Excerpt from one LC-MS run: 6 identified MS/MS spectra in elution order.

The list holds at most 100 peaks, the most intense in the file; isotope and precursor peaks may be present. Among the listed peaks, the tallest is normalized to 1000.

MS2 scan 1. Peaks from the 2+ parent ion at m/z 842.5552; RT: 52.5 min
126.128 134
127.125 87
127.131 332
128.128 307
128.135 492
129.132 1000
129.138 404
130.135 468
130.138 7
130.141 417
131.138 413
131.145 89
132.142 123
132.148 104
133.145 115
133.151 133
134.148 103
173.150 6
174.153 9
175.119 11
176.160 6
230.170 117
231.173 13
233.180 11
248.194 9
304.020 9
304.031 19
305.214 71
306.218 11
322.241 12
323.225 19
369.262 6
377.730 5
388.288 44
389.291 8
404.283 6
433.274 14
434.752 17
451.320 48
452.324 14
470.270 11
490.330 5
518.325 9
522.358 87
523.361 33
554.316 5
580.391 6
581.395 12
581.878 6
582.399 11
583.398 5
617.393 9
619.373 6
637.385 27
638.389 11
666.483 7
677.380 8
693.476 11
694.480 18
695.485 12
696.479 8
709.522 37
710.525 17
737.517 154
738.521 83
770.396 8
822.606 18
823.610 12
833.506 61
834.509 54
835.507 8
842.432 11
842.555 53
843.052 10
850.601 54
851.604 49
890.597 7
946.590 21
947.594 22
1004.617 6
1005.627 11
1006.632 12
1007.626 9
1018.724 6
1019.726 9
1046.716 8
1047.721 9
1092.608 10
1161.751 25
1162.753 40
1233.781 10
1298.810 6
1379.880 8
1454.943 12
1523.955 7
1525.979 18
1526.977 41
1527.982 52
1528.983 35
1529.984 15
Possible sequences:
* (+304.21)-K(+304.21)LPVDAK(+304.21) isolated at M+1 - confident, 99%
Explained peaks: 451.320 -> y1, 522.358 -> y2, 637.385 -> y3, 833.506 -> y5, 946.590 -> y6, 737.517 -> b1, 850.601 -> b2, 1046.716 -> b4, 1161.751 -> b5, 619.373 -> y3-H2O, 709.522 -> a1, 822.606 -> a2, 1018.724 -> a4, 305.214 -> cleaved tag, 126.128 -> tag reporter, 127.125 -> tag reporter, 127.131 -> tag reporter, 128.128 -> tag reporter, 128.135 -> tag reporter, 129.132 -> tag reporter, 129.138 -> tag reporter, 130.135 -> tag reporter, 130.138 -> tag reporter, 130.141 -> tag reporter, 131.138 -> tag reporter, 131.145 -> tag reporter, 132.142 -> tag reporter, 132.148 -> tag reporter, 133.145 -> tag reporter, 133.151 -> tag reporter, 134.148 -> tag reporter, 306.218 -> cleaved tag 13C, 452.324 -> y1 13C, 523.361 -> y2 13C, 638.389 -> y3 13C, 710.525 -> a1 13C, 738.521 -> b1 13C, 823.610 -> a2 13C, 834.509 -> y5 13C, 835.507 -> y5 13C2, 851.604 -> b2 13C, 947.594 -> y6 13C, 1019.726 -> a4 13C, 1047.721 -> b4 13C, 1162.753 -> b5 13C

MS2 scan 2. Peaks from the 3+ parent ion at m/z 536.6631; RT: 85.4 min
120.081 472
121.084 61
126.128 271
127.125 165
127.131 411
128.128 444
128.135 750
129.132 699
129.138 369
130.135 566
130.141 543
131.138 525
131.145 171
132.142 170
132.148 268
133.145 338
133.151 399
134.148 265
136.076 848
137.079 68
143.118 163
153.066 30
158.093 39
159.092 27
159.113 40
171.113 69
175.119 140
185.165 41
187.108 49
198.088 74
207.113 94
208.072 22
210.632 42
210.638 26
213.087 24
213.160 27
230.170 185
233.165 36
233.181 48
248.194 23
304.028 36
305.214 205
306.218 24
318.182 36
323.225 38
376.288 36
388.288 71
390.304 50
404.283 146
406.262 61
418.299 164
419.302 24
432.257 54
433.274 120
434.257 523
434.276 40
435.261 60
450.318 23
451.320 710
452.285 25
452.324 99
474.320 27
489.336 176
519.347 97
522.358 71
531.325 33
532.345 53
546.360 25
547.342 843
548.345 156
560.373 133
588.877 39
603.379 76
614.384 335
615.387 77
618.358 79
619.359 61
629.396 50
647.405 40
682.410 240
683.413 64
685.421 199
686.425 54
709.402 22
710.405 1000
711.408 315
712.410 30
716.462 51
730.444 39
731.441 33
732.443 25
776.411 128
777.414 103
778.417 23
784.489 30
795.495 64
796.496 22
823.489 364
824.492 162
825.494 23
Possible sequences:
* (+304.21)-ELYLVAYK(+304.21) isolated at M+1 - confident, 99%
Explained peaks: 451.320 -> y1, 614.384 -> y2, 685.421 -> y3, 784.489 -> y4, 434.257 -> b1, 547.342 -> b2, 710.405 -> b3, 823.489 -> b4, 406.262 -> a1, 519.347 -> a2, 682.410 -> a3, 795.495 -> a4, 143.118 -> int. VA-CO, 171.113 -> int. VA, 185.165 -> int. LV-CO, 213.160 -> int. LV, 136.076 -> Y immonium, 305.214 -> cleaved tag, 126.128 -> tag reporter, 127.125 -> tag reporter, 127.131 -> tag reporter, 128.128 -> tag reporter, 128.135 -> tag reporter, 129.132 -> tag reporter, 129.138 -> tag reporter, 130.135 -> tag reporter, 130.141 -> tag reporter, 131.138 -> tag reporter, 131.145 -> tag reporter, 132.142 -> tag reporter, 132.148 -> tag reporter, 133.145 -> tag reporter, 133.151 -> tag reporter, 134.148 -> tag reporter, 137.079 -> Y immonium 13C, 306.218 -> cleaved tag 13C, 435.261 -> b1 13C, 452.324 -> y1 13C, 548.345 -> b2 13C, 615.387 -> y2 13C, 683.413 -> a3 13C, 686.425 -> y3 13C, 711.408 -> b3 13C, 712.410 -> b3 13C2, 796.496 -> a4 13C, 824.492 -> b4 13C, 825.494 -> b4 13C2

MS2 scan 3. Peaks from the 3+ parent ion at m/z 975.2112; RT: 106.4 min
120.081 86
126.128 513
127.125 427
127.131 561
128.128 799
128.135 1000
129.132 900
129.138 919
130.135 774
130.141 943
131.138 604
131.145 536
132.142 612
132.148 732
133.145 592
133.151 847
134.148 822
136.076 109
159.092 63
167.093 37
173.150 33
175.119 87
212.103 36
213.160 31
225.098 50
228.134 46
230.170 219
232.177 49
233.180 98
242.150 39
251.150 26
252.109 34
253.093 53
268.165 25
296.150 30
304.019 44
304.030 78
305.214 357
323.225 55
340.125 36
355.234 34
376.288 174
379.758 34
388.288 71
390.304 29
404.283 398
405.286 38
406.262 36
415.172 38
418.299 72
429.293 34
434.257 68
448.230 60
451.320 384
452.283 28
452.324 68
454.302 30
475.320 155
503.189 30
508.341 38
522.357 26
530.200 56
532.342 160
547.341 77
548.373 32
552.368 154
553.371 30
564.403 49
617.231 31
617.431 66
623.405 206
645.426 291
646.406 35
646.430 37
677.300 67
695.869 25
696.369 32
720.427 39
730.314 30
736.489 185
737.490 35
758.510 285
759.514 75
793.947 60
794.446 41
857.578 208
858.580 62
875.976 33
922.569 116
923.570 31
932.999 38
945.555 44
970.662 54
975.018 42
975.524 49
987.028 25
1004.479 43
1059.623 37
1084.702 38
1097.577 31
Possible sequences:
* (+304.21)-VAGLLVLNYSHDYNHWLATK(+304.21) isolated at M+1 - confident, 99%
Explained peaks: 451.320 -> y1, 552.368 -> y2, 623.405 -> y3, 736.489 -> y4, 922.569 -> y5, 1059.623 -> y6, 404.283 -> b1, 475.320 -> b2, 532.342 -> b3, 645.426 -> b4, 758.510 -> b5, 857.578 -> b6, 970.662 -> b7, 1084.702 -> b8, 793.947 -> b12 2+, 376.288 -> a1, 617.431 -> a4, 213.160 -> int. LV, 225.098 -> int. SH, 228.134 -> int. LN, 242.150 -> int. AGL, 252.109 -> int. NH, 253.093 -> int. HD, 340.125 -> int. SHD, 355.234 -> int. AGLL, 415.172 -> int. YNH, 503.189 -> int. YSHD, 530.200 -> int. HDYN, 136.076 -> Y immonium, 159.092 -> W immonium, 305.214 -> cleaved tag, 126.128 -> tag reporter, 127.125 -> tag reporter, 127.131 -> tag reporter, 128.128 -> tag reporter, 128.135 -> tag reporter, 129.132 -> tag reporter, 129.138 -> tag reporter, 130.135 -> tag reporter, 130.141 -> tag reporter, 131.138 -> tag reporter, 131.145 -> tag reporter, 132.142 -> tag reporter, 132.148 -> tag reporter, 133.145 -> tag reporter, 133.151 -> tag reporter, 134.148 -> tag reporter, 405.286 -> b1 13C, 452.324 -> y1 13C, 553.371 -> y2 13C, 646.430 -> b4 13C, 737.490 -> y4 13C, 759.514 -> b5 13C, 794.446 -> b12 2+ 13C, 858.580 -> b6 13C, 923.570 -> y5 13C

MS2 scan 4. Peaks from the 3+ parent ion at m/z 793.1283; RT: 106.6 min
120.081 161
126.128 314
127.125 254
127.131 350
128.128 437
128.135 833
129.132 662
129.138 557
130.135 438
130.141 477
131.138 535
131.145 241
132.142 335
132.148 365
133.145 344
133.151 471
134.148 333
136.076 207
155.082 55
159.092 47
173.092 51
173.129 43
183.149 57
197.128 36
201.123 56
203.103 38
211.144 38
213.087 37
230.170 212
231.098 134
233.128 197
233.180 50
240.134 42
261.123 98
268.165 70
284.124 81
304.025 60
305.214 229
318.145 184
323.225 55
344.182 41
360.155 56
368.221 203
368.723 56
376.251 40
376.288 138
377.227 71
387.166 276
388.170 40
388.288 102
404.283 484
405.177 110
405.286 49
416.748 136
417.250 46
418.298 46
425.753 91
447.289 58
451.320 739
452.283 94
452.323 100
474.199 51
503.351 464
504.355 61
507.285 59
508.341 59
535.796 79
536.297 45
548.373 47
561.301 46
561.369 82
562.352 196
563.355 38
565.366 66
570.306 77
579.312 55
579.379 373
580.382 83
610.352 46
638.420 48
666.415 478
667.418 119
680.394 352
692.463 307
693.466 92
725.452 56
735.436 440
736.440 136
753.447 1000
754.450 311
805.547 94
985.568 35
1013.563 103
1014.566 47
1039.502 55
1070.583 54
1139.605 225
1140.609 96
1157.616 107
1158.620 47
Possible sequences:
* (+304.21)-VVYSPYGSLATEILQK(+304.21) isolated at M+1 - confident, 99%
Explained peaks: 451.320 -> y1, 579.379 -> y2, 692.463 -> y3, 805.547 -> y4, 404.283 -> b1, 503.351 -> b2, 666.415 -> b3, 753.447 -> b4, 1013.563 -> b6, 1070.583 -> b7, 1157.616 -> b8, 561.369 -> y2-H2O, 562.352 -> y2-NH3, 735.436 -> b4-H2O, 1139.605 -> b8-H2O, 376.288 -> a1, 638.420 -> a3, 725.452 -> a4, 985.568 -> a6, 155.082 -> int. AT-H2O, 173.092 -> int. AT, 173.129 -> int. SL-CO, 201.123 -> int. SL, 203.103 -> int. TE-CO, 213.087 -> int. TE-H2O, 231.098 -> int. TE, 233.128 -> int. PY-CO, 261.123 -> int. PY, 318.145 -> int. PYG, 344.182 -> int. TEI, 405.177 -> int. SPYG, 136.076 -> Y immonium, 305.214 -> cleaved tag, 126.128 -> tag reporter, 127.125 -> tag reporter, 127.131 -> tag reporter, 128.128 -> tag reporter, 128.135 -> tag reporter, 129.132 -> tag reporter, 129.138 -> tag reporter, 130.135 -> tag reporter, 130.141 -> tag reporter, 131.138 -> tag reporter, 131.145 -> tag reporter, 132.142 -> tag reporter, 132.148 -> tag reporter, 133.145 -> tag reporter, 133.151 -> tag reporter, 134.148 -> tag reporter, 405.286 -> b1 13C, 452.323 -> y1 13C, 504.355 -> b2 13C, 563.355 -> y2-NH3 13C, 580.382 -> y2 13C, 667.418 -> b3 13C, 693.466 -> y3 13C, 736.440 -> b4-H2O 13C, 754.450 -> b4 13C, 1014.566 -> b6 13C, 1140.609 -> b8-H2O 13C, 1158.620 -> b8 13C

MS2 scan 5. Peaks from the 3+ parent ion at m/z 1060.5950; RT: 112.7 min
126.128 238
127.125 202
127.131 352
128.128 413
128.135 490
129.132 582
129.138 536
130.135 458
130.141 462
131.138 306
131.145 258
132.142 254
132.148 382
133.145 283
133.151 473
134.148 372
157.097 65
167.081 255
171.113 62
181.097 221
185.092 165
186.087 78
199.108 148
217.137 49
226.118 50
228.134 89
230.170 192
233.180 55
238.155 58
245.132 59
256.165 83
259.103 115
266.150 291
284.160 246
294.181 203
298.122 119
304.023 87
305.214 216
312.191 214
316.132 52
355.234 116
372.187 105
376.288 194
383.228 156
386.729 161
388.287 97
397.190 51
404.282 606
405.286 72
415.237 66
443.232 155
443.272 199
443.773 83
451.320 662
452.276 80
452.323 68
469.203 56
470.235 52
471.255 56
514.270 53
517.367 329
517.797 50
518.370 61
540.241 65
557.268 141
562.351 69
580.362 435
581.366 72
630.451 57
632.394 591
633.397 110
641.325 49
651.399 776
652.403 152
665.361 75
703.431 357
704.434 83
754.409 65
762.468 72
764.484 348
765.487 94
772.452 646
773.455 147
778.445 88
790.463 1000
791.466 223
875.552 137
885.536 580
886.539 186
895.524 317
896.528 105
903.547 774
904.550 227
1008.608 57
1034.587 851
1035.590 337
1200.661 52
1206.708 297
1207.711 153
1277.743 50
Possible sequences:
* (+304.21)-VIDASIMPSVVSGNLNAPTIMIAEK(+304.21) isolated at M+1 - fairly confident, 90%
* (+304.21)-VIDASIMPSVVSGN(+0.98)LNAPTIMIAEK(+304.21) - doubtful, 5%
Either deamidation, or the instrument picked a heavier isotope.
Explained peaks for the leading candidate: 451.320 -> y1, 580.362 -> y2, 651.399 -> y3, 764.484 -> y4, 895.524 -> y5, 1008.608 -> y6, 1206.708 -> y8, 1277.743 -> y9, 404.282 -> b1, 517.367 -> b2, 632.394 -> b3, 703.431 -> b4, 790.463 -> b5, 903.547 -> b6, 1034.587 -> b7, 562.351 -> y2-H2O, 772.452 -> b5-H2O, 885.536 -> b6-H2O, 1200.661 -> b9-H2O, 376.288 -> a1, 762.468 -> a5, 875.552 -> a6, 157.097 -> int. PS-CO, 167.081 -> int. PS-H2O, 171.113 -> int. PT-CO, 181.097 -> int. PT-H2O, 185.092 -> int. PS, 186.087 -> int. NA, 199.108 -> int. PT, 217.137 -> int. IM-CO, 228.134 -> int. NL, 245.132 -> int. IM, 259.103 -> int. SGN, 266.150 -> int. PSV-H2O, 284.160 -> int. PSV, 294.181 -> int. PTI-H2O, 298.122 -> int. MPS-H2O, 312.191 -> int. PTI, 316.132 -> int. MPS, 372.187 -> int. SGNL, 383.228 -> int. PSVV, 443.232 -> int. PTIM, 305.214 -> cleaved tag, 126.128 -> tag reporter, 127.125 -> tag reporter, 127.131 -> tag reporter, 128.128 -> tag reporter, 128.135 -> tag reporter, 129.132 -> tag reporter, 129.138 -> tag reporter, 130.135 -> tag reporter, 130.141 -> tag reporter, 131.138 -> tag reporter, 131.145 -> tag reporter, 132.142 -> tag reporter, 132.148 -> tag reporter, 133.145 -> tag reporter, 133.151 -> tag reporter, 134.148 -> tag reporter, 405.286 -> b1 13C, 452.323 -> y1 13C, 518.370 -> b2 13C, 581.366 -> y2 13C, 633.397 -> b3 13C, 652.403 -> y3 13C, 704.434 -> b4 13C, 765.487 -> y4 13C, 773.455 -> b5-H2O 13C, 791.466 -> b5 13C, 886.539 -> b6-H2O 13C, 896.528 -> y5 13C, 904.550 -> b6 13C, 1035.590 -> b7 13C, 1207.711 -> y8 13C

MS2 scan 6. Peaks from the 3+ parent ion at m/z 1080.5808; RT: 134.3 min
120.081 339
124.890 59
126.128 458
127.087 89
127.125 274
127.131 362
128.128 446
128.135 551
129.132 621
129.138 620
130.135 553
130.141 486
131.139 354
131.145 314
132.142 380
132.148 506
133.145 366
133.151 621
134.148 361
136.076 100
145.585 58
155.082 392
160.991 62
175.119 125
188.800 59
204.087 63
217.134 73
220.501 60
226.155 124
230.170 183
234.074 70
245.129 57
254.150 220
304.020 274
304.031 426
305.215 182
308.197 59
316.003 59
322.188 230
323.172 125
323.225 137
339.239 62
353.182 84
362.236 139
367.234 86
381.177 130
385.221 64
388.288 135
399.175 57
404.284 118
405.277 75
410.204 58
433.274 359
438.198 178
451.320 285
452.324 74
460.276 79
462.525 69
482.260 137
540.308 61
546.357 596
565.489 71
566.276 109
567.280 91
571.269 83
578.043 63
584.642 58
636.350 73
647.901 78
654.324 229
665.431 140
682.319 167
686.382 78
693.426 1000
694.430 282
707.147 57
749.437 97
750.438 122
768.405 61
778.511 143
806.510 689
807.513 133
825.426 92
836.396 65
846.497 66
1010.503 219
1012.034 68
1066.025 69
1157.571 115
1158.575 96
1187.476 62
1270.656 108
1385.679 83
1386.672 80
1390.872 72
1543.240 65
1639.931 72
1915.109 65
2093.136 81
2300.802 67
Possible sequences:
* (+304.21)-GALFLPPGEGPFPGVIDLFGGAGGLFEFR isolated at M+1 - fairly confident, 90%
Explained peaks: 175.119 -> y1, 322.188 -> y2, 768.405 -> y6, 825.426 -> y7, 1010.503 -> y10, 1157.571 -> y11, 1270.656 -> y12, 1385.679 -> y13, 362.236 -> b1, 433.274 -> b2, 546.357 -> b3, 693.426 -> b4, 806.510 -> b5, 405.277 -> a2, 665.431 -> a4, 778.511 -> a5, 254.150 -> int. PGV, 308.197 -> int. LPP, 367.234 -> int. PGVI, 381.177 -> int. PPGE, 438.198 -> int. PPGEG, 482.260 -> int. PGVID, 120.081 -> F immonium, 305.215 -> cleaved tag, 126.128 -> tag reporter, 127.125 -> tag reporter, 127.131 -> tag reporter, 128.128 -> tag reporter, 128.135 -> tag reporter, 129.132 -> tag reporter, 129.138 -> tag reporter, 130.135 -> tag reporter, 130.141 -> tag reporter, 131.139 -> tag reporter, 131.145 -> tag reporter, 132.142 -> tag reporter, 132.148 -> tag reporter, 133.145 -> tag reporter, 133.151 -> tag reporter, 134.148 -> tag reporter, 694.430 -> b4 13C, 807.513 -> b5 13C, 1158.575 -> y11 13C, 1386.672 -> y13 13C

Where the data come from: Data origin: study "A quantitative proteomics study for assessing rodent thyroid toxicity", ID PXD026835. Biological source: Rattus norvegicus. The sample: strain: Wistar (RjHan:WI), male; material: liver; fraction: 1. Protein cleavage by trypsin. Tandem mass spectra were obtained on Q Exactive HF by means of HCD fragmentation.